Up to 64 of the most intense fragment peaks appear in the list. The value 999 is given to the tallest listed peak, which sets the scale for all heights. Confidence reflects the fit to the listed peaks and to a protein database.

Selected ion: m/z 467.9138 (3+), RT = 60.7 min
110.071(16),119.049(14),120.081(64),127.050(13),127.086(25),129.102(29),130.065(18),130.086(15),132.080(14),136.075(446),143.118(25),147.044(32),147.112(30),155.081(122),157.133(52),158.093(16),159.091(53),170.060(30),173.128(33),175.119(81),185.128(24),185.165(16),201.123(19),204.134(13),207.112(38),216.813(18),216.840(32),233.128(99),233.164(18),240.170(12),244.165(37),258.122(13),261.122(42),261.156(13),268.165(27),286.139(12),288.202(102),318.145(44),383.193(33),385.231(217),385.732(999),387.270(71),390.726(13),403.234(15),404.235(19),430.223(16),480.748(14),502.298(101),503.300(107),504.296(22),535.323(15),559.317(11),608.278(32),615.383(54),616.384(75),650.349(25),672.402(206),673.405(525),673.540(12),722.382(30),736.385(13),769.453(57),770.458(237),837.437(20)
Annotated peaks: 175.119 -> y1 | 288.202 -> y2 | 559.317 -> y5 | 722.382 -> y6 | 430.223 -> y7++ | 480.748 -> y8++ | 185.128 -> b2 | 158.093 -> y1-NH3 | 157.133 -> a2 | 110.071 -> imm H | 136.075 -> imm Y | 159.091 -> imm W
ID: LAWATHYVGDLR
P(correct): 98%
Modified residues: none | Molecular formula: C65H96N18O17 | Precursor error: -0.4 ppm | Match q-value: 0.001 | Stretches of unproven order: L1-A2, W3-A4, V8-D10

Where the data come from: The digesting enzyme was trypsin. Peptides were fragmented with HCD and the spectra were recorded on Q Exactive HF-X.